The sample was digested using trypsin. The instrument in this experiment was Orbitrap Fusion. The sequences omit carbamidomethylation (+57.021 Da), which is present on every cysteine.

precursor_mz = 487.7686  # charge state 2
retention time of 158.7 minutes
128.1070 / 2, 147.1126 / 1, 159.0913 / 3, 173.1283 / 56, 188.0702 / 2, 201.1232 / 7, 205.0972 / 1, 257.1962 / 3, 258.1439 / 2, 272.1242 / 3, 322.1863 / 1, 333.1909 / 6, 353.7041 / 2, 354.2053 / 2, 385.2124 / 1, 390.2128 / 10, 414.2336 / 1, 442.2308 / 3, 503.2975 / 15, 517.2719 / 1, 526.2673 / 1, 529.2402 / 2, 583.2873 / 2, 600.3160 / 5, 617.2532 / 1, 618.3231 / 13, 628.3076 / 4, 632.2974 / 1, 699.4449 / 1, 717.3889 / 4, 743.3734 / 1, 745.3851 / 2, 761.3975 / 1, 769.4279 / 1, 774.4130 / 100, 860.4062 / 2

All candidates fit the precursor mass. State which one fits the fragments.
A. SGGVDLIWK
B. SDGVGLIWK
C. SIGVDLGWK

C; SIGVDLGWK. b and y ions matched to peaks: 2 for A, 2 for B and 9 for C.

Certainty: firm, 99%
Peaks accounted for: 774.4130: y7 | 173.1283: a2 | 503.2975: y4 | 618.3231: y5 | 390.2128: y3 | 201.1232: b2 | 333.1909: y2 | 600.3160: y5-H2O | 717.3889: y6 | 272.1242: int(GVD) | 159.0913: W immonium | 258.1439: b3 | 147.1126: y1